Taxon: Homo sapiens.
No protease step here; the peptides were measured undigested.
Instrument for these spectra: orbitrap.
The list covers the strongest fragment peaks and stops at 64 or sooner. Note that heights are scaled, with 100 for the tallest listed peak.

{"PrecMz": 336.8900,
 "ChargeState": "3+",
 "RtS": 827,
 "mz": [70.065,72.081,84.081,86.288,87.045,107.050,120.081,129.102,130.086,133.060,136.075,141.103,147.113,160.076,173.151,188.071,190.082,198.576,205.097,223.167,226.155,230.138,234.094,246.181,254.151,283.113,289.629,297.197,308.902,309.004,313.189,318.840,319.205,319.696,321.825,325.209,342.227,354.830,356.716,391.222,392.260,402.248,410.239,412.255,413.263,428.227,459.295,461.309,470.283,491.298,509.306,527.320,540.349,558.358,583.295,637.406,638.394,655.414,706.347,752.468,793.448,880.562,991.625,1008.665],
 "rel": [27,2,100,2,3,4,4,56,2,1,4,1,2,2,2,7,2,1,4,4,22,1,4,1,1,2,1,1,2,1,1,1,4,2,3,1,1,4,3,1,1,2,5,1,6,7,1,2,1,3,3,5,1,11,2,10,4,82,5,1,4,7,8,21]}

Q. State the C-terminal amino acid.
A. K = lysine.

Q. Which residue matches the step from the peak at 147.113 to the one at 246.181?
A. The difference is 99.068, which corresponds to valine (V), residue mass 99.068.

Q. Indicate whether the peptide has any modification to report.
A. The answer is no.

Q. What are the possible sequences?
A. KPKPPSKVK
Confidence: very high

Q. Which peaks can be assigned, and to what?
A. 70.065 is P immonium | 72.081 is V immonium | 84.081 is K-NH3 immonium | 129.102 is y1-H2O | 130.086 is y1-NH3 | 147.113 is y1 | 226.155 is b2 | 246.181 is y2 | 313.189 is internal-PSK | 319.205 is y6-H2O^2 | 319.696 is y6-NH3^2 | 392.260 is y7^2 | 410.239 is internal-KPPS | 412.255 is internal-PSKV | 461.309 is y4 | 509.306 is internal-PPSKV | 540.349 is y5-H2O | 558.358 is y5 | 637.406 is y6-H2O | 638.394 is y6-NH3 | 655.414 is y6 | 880.562 is y8